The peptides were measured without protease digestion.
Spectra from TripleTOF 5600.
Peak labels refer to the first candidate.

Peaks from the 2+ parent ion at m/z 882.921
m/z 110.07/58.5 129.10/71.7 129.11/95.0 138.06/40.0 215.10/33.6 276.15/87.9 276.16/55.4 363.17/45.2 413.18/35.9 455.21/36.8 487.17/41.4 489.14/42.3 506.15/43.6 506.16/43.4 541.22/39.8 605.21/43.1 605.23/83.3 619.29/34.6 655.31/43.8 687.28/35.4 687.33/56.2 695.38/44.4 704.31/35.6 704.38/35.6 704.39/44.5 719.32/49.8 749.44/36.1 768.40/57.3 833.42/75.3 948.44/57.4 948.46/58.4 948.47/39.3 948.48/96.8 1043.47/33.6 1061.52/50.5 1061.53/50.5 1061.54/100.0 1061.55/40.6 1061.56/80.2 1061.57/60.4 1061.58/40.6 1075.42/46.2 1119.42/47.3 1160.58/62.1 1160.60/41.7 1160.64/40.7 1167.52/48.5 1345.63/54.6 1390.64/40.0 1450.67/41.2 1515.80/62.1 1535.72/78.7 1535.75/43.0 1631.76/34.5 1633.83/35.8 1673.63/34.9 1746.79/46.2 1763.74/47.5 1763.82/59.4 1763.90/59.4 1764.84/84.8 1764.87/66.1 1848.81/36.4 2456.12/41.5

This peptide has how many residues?
Residue count: 15.

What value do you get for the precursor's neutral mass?
1763.827 Da, the result of (m/z minus 1.00728) times 2.

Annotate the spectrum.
[(215.10, "b2"), (276.15, "y2"), (506.15, "DENM(ox) internal"), (541.22, "b5-CH4SO"), (605.23, "b5"), (687.28, "b6-NH3"), (687.33, "y6-NH3"), (704.31, "b6"), (704.38, "y6"), (833.42, "y7"), (948.46, "y8"), (1043.47, "b9-H2O"), (1061.53, "y9"), (1160.60, "y10"), (1390.64, "b12"), (1764.84, "precursor")]

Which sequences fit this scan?
1. VDENM(ox)VIDETLDVKE (prob. 0.99)

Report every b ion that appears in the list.
b2, b5, b6 and b12.